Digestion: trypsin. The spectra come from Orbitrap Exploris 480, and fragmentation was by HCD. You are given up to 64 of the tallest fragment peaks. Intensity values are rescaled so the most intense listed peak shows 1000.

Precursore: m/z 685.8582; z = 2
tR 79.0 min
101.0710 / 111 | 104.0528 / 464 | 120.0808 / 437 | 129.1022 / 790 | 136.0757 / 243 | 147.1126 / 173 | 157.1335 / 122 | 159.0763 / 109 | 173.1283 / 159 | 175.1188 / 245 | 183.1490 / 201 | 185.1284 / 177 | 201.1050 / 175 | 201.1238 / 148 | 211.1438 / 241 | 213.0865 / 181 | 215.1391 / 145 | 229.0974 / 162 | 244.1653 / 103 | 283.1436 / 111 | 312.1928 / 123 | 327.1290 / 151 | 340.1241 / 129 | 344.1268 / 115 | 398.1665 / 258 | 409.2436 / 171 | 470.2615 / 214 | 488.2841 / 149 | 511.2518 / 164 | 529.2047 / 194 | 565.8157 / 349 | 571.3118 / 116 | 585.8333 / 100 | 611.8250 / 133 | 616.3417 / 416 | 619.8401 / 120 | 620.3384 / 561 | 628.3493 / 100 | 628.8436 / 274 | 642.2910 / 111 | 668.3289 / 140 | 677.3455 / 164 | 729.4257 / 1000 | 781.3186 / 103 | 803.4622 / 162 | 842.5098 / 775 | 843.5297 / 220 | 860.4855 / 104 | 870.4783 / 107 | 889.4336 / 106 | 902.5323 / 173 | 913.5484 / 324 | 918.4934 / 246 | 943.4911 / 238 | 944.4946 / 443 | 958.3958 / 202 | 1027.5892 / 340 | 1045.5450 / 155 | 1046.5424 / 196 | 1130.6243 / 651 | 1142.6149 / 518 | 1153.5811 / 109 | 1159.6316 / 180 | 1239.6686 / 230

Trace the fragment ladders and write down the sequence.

Charge 2+ and m/z 685.8582 put the neutral mass of the precursor at 1369.702 Da.

y series, C-terminal residue first, counted from water plus a proton (19.018):
y1 175.1188: +156.1010 = R
y(n) 488.2841: +313.1653 = a gap (residues unknown)
y(n) 616.3417: +128.0576 = Q
y(n) 729.4257: +113.0840 = L/I
y(n) 842.5098: +113.0841 = L/I
y(n) 913.5484: +71.0386 = A
y(n) 1027.5892: +114.0408 = N
y(n) 1142.6149: +115.0257 = D
y(n) 1239.6686: +97.0537 = P
Delta mass, final y ion to intact peptide (MH+): 131.04 = M

b series | from N-terminus | start H+ (1.007):
b2 229.0974: +228.0901 = possibly M + P, or N + N (order not shown)
b3 344.1268: +115.0294 = D
b5 529.2047: +185.0779 = possibly A + N, or G + Q (order not shown)
b6 642.2910: +113.0863 = L/I

Combined: MPDNALLQ{313.1653}R. These steps give only the mass of each gap. L is written for L/I.

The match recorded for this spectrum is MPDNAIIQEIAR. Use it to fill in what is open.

313.1653: EIA, 313.164 by calculation
The peptide's calculated mass is 1369.702 Da.

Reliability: very high
What each peak is:
mz,ion
175.1188,y(1)
488.2841,y(4)
616.3417,y(5)
729.4257,y(6)
842.5098,y(7)
913.5484,y(8)
1027.5892,y(9)
1142.6149,y(10)
1239.6686,y(11)
620.3384,y(11)++
229.0974,b(2)
344.1268,b(3)
529.2047,b(5)
642.2910,b(6)
611.8250,y(11)-NH3++
201.1050,a(2)
677.3455,prec-NH3++
327.1290,int(PDN)
398.1665,int(PDNA)
511.2518,int(PDNAI)
101.0710,immonium Q
104.0528,immonium M